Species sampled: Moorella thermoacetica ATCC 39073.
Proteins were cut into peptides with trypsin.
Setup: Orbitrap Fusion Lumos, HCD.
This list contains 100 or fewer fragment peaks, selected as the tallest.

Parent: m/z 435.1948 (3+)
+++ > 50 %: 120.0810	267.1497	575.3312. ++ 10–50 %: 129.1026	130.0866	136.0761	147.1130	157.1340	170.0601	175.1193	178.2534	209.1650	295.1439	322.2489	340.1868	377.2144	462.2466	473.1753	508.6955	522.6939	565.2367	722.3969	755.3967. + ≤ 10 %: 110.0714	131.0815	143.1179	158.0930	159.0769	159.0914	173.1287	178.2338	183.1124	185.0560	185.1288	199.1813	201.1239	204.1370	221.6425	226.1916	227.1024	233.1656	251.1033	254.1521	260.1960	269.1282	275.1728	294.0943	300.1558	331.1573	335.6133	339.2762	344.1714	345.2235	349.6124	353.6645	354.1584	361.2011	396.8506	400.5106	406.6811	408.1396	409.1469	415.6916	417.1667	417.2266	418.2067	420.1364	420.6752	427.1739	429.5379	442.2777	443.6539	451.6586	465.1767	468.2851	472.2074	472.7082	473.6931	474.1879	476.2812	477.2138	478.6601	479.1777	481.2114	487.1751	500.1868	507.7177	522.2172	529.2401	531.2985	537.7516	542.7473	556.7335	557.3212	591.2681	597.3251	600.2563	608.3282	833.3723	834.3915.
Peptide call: DNIMGEFGAAIK with a calcium ion in place of two protons (+37.947 Da); the site is not settled
Match confidence: 0.40
Annotated peaks:
ion	m/z
imm. F	120.0810
y1-H2O	129.1026
y1-NH3	130.0866
y1	147.1130
y2	260.1960
y11+++	396.8506
y8-H2O++	406.6811
y8++	415.6916
y9-H2O++	472.2074
y9++	481.2114
y10-NH3++	529.2401
y10++	537.7516